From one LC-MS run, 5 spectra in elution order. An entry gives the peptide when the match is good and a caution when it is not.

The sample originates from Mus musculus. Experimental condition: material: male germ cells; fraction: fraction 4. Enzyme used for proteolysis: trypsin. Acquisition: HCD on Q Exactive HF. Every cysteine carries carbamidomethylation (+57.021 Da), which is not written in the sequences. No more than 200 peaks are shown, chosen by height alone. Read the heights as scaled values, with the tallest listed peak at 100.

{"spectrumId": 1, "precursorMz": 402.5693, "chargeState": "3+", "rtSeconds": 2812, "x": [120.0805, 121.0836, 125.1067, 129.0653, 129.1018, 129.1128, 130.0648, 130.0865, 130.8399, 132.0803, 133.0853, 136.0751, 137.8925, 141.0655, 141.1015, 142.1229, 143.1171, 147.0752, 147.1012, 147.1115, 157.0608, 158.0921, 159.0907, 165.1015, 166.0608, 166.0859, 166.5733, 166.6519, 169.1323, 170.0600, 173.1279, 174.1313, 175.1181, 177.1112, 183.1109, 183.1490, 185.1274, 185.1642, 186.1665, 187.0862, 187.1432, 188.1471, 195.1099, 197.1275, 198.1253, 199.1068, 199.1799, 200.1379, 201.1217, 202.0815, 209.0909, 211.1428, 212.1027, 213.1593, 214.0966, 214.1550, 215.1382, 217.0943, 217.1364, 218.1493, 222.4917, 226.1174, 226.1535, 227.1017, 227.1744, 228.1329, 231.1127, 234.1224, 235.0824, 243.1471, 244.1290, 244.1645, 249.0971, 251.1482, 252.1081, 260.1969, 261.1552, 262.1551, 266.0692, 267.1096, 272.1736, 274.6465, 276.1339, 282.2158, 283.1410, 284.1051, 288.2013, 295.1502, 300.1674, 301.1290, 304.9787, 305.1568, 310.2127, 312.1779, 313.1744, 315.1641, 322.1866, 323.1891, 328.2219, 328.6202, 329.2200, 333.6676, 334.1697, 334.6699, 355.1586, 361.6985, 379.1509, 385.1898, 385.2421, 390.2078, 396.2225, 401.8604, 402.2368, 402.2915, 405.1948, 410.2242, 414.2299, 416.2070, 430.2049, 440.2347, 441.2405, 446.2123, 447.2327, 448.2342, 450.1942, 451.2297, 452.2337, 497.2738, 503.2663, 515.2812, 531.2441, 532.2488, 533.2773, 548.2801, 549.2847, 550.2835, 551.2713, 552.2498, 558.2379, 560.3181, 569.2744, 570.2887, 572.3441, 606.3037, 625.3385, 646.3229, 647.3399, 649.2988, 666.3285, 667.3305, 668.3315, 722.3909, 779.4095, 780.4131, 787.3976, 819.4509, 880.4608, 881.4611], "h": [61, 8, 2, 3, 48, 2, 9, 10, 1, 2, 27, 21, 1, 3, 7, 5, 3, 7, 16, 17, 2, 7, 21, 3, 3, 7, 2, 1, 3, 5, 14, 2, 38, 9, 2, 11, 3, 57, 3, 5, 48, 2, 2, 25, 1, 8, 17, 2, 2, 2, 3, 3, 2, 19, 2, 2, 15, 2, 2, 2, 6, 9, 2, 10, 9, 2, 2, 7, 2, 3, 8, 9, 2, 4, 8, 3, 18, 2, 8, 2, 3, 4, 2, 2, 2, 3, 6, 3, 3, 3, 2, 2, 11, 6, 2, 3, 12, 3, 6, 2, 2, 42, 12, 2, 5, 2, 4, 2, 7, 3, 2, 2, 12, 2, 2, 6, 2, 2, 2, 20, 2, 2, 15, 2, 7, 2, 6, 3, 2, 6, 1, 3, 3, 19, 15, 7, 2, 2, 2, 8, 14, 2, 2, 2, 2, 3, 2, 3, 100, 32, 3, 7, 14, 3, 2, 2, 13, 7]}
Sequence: VLLTLPEQHR
Posterior probability: 0.99
Ion assignments:
| m/z | ion |
|---|---|
| 129.1128 | imm R |
| 158.0921 | y1-NH3 |
| 175.1181 | y1 |
| 185.1642 | a2 |
| 186.1665 | a2 isotope |
| 213.1593 | b2 |
| 276.1339 | y4-H2O++ |
| 295.1502 | y2-NH3 |
| 310.2127 | int LLT-H2O |
| 312.1779 | y2 |
| 328.2219 | int LLT |
| 333.6676 | y5++ |
| 334.1697 | y5++ isotope |
| 334.6699 | y5++ 2nd isotope |
| 355.1586 | int PEQ |
| 390.2078 | y6++ |
| 440.2347 | y3 |
| 441.2405 | y3 isotope |
| 497.2738 | y8++ |
| 551.2713 | y4-H2O |
| 552.2498 | y4-NH3 |
| 569.2744 | y4 |
| 649.2988 | y5-NH3 |
| 666.3285 | y5 |
| 667.3305 | y5 isotope |
| 668.3315 | y5 2nd isotope |
| 779.4095 | y6 |
| 780.4131 | y6 isotope |
| 880.4608 | y7 |
| 881.4611 | y7 isotope |
Probably mixed in: ADKVTMLWNK [z=3] - y1 147.1115, y2 261.1552, b3 315.1641, b4 414.2299, y3 447.2327, b5 515.2812, y4 560.3181, b6 646.3229

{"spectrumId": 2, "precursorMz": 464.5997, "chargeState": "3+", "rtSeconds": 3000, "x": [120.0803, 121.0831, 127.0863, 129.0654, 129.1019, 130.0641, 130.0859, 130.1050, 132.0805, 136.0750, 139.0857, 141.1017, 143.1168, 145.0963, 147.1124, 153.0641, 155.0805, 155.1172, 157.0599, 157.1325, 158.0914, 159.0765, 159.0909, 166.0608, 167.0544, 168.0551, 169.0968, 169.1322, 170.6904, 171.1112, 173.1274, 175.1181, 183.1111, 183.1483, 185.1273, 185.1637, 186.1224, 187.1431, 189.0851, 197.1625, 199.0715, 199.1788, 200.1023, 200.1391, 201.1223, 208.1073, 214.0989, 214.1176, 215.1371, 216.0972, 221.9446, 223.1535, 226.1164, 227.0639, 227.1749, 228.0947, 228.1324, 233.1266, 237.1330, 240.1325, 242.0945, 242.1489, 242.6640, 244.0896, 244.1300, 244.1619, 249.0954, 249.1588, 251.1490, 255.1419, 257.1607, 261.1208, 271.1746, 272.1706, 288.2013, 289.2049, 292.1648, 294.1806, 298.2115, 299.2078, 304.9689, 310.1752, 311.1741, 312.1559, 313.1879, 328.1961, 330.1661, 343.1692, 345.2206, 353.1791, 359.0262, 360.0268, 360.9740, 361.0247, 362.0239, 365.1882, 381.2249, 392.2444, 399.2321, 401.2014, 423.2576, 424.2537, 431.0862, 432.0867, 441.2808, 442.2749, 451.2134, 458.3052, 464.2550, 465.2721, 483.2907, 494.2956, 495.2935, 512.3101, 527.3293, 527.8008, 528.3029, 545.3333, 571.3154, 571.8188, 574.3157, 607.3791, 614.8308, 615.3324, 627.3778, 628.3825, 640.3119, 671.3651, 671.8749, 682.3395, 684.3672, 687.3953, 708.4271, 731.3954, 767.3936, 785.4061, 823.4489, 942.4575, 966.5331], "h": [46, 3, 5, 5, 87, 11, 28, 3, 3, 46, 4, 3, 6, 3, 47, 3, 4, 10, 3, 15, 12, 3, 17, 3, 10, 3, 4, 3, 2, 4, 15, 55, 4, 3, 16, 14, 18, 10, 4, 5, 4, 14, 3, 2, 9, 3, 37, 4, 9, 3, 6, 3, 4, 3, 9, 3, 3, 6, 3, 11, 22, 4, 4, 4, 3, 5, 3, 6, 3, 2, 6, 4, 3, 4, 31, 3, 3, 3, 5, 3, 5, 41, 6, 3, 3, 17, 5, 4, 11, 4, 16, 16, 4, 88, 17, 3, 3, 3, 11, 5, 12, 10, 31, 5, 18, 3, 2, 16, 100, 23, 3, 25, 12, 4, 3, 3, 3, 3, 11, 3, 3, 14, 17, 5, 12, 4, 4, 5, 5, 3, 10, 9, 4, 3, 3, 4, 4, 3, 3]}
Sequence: KQALQDTLALYK
Posterior probability: 0.99
Ion assignments:
| m/z | ion |
|---|---|
| 120.0803 | b2-H2O++ |
| 129.1019 | y1-H2O |
| 130.0859 | y1-NH3 |
| 130.1050 | y1-H2O isotope |
| 136.0750 | imm Y |
| 147.1124 | y1 |
| 240.1325 | b2-NH3 |
| 257.1607 | b2 |
| 292.1648 | y2-H2O |
| 298.2115 | int LAL |
| 310.1752 | y2 |
| 311.1741 | b3-NH3 |
| 312.1559 | int DTL-H2O |
| 313.1879 | int QAL |
| 328.1961 | b3 |
| 330.1661 | int DTL |
| 401.2014 | int DTLA |
| 423.2576 | y3 |
| 424.2537 | b4-NH3 |
| 441.2808 | b4 |
| 494.2956 | y4 |
| 607.3791 | y5 |
| 614.8308 | b11-NH3++ |
| 615.3324 | b11-NH3++ isotope |
| 684.3672 | b6 |
| 708.4271 | y6 |
| 785.4061 | b7 |
| 823.4489 | y7 |

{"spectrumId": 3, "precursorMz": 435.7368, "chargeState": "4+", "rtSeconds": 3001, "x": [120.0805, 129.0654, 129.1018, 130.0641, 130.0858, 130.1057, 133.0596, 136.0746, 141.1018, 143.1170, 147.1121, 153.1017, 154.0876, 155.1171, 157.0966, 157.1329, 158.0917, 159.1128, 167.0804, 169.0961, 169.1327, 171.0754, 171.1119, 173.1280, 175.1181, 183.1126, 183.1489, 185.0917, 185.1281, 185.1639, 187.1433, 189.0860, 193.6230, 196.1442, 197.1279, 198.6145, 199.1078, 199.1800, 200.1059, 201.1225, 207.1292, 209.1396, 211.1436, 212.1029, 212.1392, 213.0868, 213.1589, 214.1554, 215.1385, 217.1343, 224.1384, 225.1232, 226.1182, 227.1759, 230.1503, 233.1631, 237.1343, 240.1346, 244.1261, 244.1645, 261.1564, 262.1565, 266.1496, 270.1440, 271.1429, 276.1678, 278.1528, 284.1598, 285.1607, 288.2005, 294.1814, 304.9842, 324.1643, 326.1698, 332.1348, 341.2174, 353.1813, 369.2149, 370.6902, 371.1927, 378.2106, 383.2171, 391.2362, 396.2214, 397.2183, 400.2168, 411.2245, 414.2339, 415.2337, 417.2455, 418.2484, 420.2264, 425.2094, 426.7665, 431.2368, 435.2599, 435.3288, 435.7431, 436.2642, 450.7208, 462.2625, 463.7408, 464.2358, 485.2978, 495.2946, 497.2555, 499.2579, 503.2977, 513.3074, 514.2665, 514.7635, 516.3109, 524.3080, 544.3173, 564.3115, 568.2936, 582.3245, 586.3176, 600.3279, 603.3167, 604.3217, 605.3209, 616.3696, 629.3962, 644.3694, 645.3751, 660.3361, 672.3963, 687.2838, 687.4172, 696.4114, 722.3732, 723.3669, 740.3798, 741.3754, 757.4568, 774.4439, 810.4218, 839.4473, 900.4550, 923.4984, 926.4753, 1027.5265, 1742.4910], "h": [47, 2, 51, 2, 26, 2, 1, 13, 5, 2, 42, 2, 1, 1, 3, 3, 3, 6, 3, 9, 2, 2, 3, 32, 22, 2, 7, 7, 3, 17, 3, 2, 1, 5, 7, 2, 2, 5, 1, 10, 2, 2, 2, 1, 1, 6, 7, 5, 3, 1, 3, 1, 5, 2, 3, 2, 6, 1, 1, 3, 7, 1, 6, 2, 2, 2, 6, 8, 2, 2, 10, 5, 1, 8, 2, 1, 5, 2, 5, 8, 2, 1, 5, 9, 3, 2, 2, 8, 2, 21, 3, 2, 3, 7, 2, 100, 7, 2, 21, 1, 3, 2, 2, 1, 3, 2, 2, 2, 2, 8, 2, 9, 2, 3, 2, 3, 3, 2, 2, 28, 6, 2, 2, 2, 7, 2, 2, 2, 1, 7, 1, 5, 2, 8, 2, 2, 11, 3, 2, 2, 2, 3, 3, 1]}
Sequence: KTPSVSLTSVHPDLMK
Posterior probability: 0.99
Ion assignments:
| m/z | ion |
|---|---|
| 129.1018 | y1-H2O |
| 130.0858 | y1-NH3 |
| 130.1057 | y1-H2O isotope |
| 147.1121 | y1 |
| 198.6145 | b4-H2O++ |
| 199.1078 | b4-NH3++ |
| 212.1392 | b2-H2O |
| 230.1503 | b2 |
| 266.1496 | int PSV-H2O |
| 278.1528 | y2 |
| 284.1598 | int PSV |
| 285.1607 | int PSV isotope |
| 324.1643 | int SVH |
| 326.1698 | int PDL |
| 370.6902 | y6++ |
| 371.1927 | int PSVS |
| 391.2362 | y3 |
| 396.2214 | b4-H2O |
| 411.2245 | y7-H2O++ |
| 414.2339 | b4 |
| 415.2337 | b4 isotope |
| 420.2264 | y7++ |
| 431.2368 | parent-H2O++++ |
| 463.7408 | y8++ |
| 495.2946 | b5-H2O |
| 513.3074 | b5 |
| 514.2665 | y9++ |
| 514.7635 | y9++ isotope |
| 582.3245 | b6-H2O |
| 600.3279 | b6 |
| 603.3167 | y5 |
| 604.3217 | y5 isotope |
| 605.3209 | y5 2nd isotope |
| 722.3732 | y6-H2O |
| 740.3798 | y6 |
| 839.4473 | y7 |
| 926.4753 | y8 |
| 1027.5265 | y9 |

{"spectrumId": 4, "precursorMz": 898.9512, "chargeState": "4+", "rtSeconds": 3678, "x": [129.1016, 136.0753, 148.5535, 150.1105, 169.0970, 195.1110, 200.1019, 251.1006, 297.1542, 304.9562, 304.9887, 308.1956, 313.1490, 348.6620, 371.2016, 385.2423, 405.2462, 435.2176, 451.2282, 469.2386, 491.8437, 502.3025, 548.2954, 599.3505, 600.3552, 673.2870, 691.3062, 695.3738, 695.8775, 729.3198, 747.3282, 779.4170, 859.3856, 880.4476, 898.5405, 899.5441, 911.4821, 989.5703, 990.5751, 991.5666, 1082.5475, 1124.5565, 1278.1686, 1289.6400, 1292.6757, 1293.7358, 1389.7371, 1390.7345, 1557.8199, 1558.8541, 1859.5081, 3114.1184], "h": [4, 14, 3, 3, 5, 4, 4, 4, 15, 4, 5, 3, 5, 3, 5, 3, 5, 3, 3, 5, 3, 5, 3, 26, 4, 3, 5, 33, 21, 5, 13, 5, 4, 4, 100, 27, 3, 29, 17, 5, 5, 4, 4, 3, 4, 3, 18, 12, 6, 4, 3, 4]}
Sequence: YDPAQATPPPPPLPSQYSQPAPPLSSSSLHIHSK
Posterior probability: 0.60
Ion assignments:
| m/z | ion |
|---|---|
| 129.1016 | y1-H2O |
| 136.0753 | imm Y |
| 251.1006 | a2 |
| 297.1542 | int PAQ |
| 308.1956 | int PPL |
| 313.1490 | int PSQ |
| 371.2016 | y3 |
| 405.2462 | int PPPL |
| 469.2386 | int PAQAT |
| 502.3025 | int PPPPL |
| 599.3505 | int PPPPPL |
| 600.3552 | int PPPPPL isotope |
| 695.3738 | y13++ |
| 695.8775 | y13++ isotope |
| 729.3198 | b7-H2O |
| 747.3282 | b7 |
| 779.4170 | y15++ |
| 1082.5475 | y10 |
| 1124.5565 | y21++ |
| 1278.1686 | y24++ |
| 1292.6757 | y12 |
| 1389.7371 | y13 |
| 1390.7345 | y13 isotope |
| 1557.8199 | y15 |

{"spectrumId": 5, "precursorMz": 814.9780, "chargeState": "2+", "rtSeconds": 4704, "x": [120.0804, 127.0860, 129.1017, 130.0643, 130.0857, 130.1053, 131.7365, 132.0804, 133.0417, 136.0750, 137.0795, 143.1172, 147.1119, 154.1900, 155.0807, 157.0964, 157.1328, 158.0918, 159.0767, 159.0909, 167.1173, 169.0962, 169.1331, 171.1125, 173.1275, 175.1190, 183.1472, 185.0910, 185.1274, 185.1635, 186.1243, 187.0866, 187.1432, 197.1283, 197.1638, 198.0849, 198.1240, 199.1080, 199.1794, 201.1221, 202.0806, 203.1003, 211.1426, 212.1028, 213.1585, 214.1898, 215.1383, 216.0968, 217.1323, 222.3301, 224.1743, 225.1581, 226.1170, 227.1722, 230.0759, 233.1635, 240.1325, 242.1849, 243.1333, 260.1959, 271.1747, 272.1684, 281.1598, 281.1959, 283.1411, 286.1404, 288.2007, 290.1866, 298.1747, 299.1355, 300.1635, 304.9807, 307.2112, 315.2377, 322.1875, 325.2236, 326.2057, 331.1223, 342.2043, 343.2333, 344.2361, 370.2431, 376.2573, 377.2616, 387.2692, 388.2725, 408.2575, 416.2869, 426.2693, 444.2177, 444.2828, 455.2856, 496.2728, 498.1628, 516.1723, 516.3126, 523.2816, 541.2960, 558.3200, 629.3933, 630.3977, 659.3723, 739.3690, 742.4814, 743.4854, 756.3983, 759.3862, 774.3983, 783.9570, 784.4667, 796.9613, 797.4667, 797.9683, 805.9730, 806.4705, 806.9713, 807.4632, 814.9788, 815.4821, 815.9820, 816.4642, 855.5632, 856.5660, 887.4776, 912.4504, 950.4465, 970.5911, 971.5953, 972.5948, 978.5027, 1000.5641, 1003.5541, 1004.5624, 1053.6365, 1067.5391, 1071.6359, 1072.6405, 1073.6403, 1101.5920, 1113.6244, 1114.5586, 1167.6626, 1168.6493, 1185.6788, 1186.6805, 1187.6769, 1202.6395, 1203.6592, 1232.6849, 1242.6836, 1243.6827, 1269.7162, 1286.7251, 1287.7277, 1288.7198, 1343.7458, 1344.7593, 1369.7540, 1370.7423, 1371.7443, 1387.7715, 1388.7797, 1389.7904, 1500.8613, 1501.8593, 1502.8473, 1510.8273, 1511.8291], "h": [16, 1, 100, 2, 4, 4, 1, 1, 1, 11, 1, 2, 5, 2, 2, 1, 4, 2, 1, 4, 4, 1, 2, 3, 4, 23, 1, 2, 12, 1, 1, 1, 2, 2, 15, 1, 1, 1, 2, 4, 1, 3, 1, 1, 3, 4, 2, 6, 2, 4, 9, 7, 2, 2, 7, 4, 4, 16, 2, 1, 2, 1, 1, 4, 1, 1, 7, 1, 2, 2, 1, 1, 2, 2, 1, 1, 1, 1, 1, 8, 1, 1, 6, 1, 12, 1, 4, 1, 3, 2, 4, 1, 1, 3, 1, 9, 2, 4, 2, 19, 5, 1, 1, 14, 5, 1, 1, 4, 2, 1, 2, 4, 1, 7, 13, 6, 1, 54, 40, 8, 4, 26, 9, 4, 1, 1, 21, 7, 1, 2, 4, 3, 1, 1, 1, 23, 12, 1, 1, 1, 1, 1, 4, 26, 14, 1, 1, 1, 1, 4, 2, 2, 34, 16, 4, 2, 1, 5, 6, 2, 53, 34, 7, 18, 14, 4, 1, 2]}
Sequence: KLTTNTDLILEVLR
Posterior probability: 0.99
Ion assignments:
| m/z | ion |
|---|---|
| 158.0918 | y1-NH3 |
| 175.1190 | y1 |
| 185.0910 | int TT-H2O |
| 185.1635 | int VL-CO |
| 187.1432 | int LT-CO |
| 197.1283 | int LT-H2O |
| 198.0849 | int TN-H2O |
| 199.1794 | int LI-CO |
| 203.1003 | int TT |
| 213.1585 | int VL |
| 214.1898 | a2 |
| 215.1383 | int LT |
| 216.0968 | int TN |
| 224.1743 | b2-H2O |
| 225.1581 | b2-NH3 |
| 227.1722 | int LI |
| 242.1849 | b2 |
| 243.1333 | int LE |
| 271.1747 | y2-NH3 |
| 288.2007 | y2 |
| 315.2377 | a3 |
| 325.2236 | b3-H2O |
| 326.2057 | b3-NH3 |
| 331.1223 | int NTD |
| 343.2333 | b3 |
| 344.2361 | b3 isotope |
| 370.2431 | y3-NH3 |
| 387.2692 | y3 |
| 388.2725 | y3 isotope |
| 416.2869 | a4 |
| 426.2693 | b4-H2O |
| 444.2828 | b4 |
| 455.2856 | int DLIL |
| 516.3126 | y4 |
| 541.2960 | b5-NH3 |
| 558.3200 | b5 |
| 629.3933 | y5 |
| 630.3977 | y5 isotope |
| 659.3723 | b6 |
| 742.4814 | y6 |
| 743.4854 | y6 isotope |
| 774.3983 | b7 |
| 805.9730 | parent-H2O++ |
| 806.4705 | parent-NH3++ |
| 806.9713 | parent-NH3++ isotope |
| 814.9788 | parent++ |
| 815.4821 | parent++ isotope |
| 815.9820 | parent++ 2nd isotope |
| 855.5632 | y7 |
| 856.5660 | y7 isotope |
| 887.4776 | b8 |
| 970.5911 | y8 |
| 971.5953 | y8 isotope |
| 972.5948 | y8 2nd isotope |
| 1000.5641 | b9 |
| 1053.6365 | y9-H2O |
| 1071.6359 | y9 |
| 1072.6405 | y9 isotope |
| 1073.6403 | y9 2nd isotope |
| 1167.6626 | y10-H2O |
| 1168.6493 | y10-NH3 |
| 1185.6788 | y10 |
| 1186.6805 | y10 isotope |
| 1187.6769 | y10 2nd isotope |
| 1242.6836 | b11 |
| 1243.6827 | b11 isotope |
| 1269.7162 | y11-NH3 |
| 1286.7251 | y11 |
| 1287.7277 | y11 isotope |
| 1288.7198 | y11 2nd isotope |
| 1369.7540 | y12-H2O |
| 1370.7423 | y12-NH3 |
| 1371.7443 | y12-NH3 isotope |
| 1387.7715 | y12 |
| 1388.7797 | y12 isotope |
| 1389.7904 | y12 2nd isotope |
| 1500.8613 | y13 |
| 1501.8593 | y13 isotope |